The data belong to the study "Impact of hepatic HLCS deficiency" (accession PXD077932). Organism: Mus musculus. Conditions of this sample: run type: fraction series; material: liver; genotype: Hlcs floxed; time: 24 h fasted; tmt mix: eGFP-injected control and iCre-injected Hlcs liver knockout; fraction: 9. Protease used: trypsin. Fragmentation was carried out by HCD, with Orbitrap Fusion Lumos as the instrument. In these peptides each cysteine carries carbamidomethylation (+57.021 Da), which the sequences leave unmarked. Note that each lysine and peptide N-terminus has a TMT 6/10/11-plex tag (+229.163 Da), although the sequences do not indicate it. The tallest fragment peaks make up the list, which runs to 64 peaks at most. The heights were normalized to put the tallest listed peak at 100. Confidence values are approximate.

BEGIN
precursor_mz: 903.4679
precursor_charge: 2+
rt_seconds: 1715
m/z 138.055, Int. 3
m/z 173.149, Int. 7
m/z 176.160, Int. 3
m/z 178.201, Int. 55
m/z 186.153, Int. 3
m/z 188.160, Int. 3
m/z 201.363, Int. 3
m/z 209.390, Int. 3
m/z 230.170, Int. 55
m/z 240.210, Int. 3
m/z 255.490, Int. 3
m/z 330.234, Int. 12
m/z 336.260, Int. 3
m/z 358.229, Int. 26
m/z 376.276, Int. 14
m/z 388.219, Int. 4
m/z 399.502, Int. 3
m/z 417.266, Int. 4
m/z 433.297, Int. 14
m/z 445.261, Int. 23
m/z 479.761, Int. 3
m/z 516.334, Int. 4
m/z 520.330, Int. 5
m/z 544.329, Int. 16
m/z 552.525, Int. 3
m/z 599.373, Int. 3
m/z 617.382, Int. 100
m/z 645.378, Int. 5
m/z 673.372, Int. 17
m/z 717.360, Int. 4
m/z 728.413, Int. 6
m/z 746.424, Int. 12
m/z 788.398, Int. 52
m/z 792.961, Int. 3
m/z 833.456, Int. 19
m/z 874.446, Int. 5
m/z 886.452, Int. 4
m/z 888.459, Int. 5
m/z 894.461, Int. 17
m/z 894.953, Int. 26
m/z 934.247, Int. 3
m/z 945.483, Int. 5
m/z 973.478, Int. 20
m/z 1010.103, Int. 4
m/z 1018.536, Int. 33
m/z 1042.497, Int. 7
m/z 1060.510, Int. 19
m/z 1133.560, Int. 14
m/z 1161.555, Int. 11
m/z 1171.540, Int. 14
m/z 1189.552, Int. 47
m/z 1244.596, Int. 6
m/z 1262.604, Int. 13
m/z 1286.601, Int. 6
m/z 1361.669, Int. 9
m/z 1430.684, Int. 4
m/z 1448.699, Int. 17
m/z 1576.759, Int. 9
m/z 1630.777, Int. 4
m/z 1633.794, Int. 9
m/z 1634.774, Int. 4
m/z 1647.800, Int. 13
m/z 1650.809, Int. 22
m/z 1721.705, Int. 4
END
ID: QSVEDNASEPSGK
Confidence: high
PTMs: only the fixed ones
Calculated mass: 1804.9209 Da
Precursor mass error: +0.2 ppm
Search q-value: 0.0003
Order taken from the database: N6-A7
Peak assignments:
y1 376.276
y2 433.297
y3 520.330
y4 617.382
y5 746.424
y6 833.456
y8 1018.536
y9 1133.560
y10 1262.604
y11 1361.669
y12 1448.699
b1 358.229
b2 445.261
b3 544.329
b4 673.372
b5 788.398
b7 973.478
b8 1060.510
b9 1189.552
b10 1286.601
y4-H2O 599.373
y5-H2O 728.413
y10-H2O 1244.596
b8-H2O 1042.497
b9-H2O 1171.540
a1 330.234
a2 417.266
a3 516.334
a4 645.378
a7 945.483
a9 1161.555
prec-H2O^2 894.461
prec-NH3^2 894.953
tag ion 230.170